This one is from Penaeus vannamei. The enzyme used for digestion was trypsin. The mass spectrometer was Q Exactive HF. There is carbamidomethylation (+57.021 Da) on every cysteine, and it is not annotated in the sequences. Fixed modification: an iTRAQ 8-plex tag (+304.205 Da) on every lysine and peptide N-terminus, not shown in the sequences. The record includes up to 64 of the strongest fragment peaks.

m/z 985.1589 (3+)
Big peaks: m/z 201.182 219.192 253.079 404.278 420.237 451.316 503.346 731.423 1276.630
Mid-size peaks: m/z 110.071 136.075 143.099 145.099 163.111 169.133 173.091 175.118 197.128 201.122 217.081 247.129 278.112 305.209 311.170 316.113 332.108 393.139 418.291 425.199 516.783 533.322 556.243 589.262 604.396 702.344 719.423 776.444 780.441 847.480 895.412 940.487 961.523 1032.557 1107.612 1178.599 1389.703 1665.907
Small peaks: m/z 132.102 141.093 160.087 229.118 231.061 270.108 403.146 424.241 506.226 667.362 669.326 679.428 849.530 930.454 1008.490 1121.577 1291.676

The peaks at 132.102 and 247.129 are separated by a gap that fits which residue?
A difference of 115.027 is observed; it matches aspartate (D), residue mass 115.027.

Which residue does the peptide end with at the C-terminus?
L/I = leucine or isoleucine.

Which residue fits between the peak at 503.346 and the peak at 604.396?
Delta = 101.050; match: threonine (T) (residue mass 101.048).

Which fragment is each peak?
132.102 is y1 +L, 247.129 is y2 +D, 404.278 is b1 +V, 503.346 is b2 +V, 604.396 is b3 +T, 719.423 is b4 +D, 776.444 is b5 +G, 847.480 is b6 +A, 961.523 is b7 +N, 1032.557 is b8 +A, 1276.630 is b10 +ED, 1389.703 is b11 +L, 229.118 is y2-H2O, 311.170 is internal-PVN, 316.113 is internal-AED, 332.108 is internal-TDD, 393.139 is internal-NYD, 403.146 is internal-ATDD, 506.226 is internal-NYDL, 589.262 is internal-PVNYD, 702.344 is internal-PVNYDL, 136.075 is immonium Y

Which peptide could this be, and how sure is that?
VVTDGANAEDLPVNYDLLDTATDDL, 99%

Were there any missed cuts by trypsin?
There are none.

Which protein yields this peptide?
Putative E3 ubiquitin-protein ligase KEG (C7M84_008864, A0A3R7PI70), residues 50 to 74.

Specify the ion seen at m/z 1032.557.
mz=1032.557; ion=b8; description=the first 8 residues (VVTDGANA), charge 1+